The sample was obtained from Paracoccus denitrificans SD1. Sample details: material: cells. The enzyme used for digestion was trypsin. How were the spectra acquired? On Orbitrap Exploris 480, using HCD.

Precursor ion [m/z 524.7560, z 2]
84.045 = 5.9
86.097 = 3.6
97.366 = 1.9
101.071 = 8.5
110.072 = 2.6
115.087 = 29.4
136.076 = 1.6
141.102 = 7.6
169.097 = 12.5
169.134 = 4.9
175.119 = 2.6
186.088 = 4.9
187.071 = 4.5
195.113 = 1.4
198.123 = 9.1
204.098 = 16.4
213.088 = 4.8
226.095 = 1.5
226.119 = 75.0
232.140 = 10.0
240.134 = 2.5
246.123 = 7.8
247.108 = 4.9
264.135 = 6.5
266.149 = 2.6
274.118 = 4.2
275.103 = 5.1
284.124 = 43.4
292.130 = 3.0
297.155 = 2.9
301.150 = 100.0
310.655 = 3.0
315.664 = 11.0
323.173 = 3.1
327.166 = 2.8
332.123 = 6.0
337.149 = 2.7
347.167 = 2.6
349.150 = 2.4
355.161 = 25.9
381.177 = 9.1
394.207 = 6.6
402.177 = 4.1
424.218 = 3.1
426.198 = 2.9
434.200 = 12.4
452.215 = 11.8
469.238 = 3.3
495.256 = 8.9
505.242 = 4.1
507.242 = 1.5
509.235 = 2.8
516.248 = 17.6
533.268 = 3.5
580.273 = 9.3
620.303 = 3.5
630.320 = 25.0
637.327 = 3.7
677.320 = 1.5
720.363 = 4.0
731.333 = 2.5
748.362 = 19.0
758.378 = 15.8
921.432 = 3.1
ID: PAPDAAPQPQG, probability 99%
Calculated mass: 1047.4985 Da; Bonds covered: 7 of 10; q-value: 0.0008; Protein match: ATP-dependent zinc metalloprotease FtsH (ftsH, A1AZV8); Location: 621-631; Protein's organism: Paracoccus denitrificans; Neutral mass: 1047.497 Da; Order not shown by the fragments: P1-A2, A6-P7, Q10-G11
Ions assigned:
84.05  immonium Q-NH3
101.07  immonium Q
141.10  a2
169.10  b2
186.09  y2-H2O
187.07  y2-NH3
198.12  internal-PQ-CO
204.10  y2
213.09  internal-PD
226.12  internal-PQ
240.13  internal-AAP
266.15  b3
284.12  y3-NH3
297.16  internal-APQ
301.15  y3
323.17  internal-PQP
355.16  internal-APDA
381.18  b4
394.21  internal-APQP
424.22  a5
434.20  b5-H2O
452.22  b5
505.24  b6-H2O
509.24  y5-NH3
516.25  prec-NH3++
580.27  y6-NH3
620.30  b7
720.36  a8
731.33  b8-NH3
748.36  b8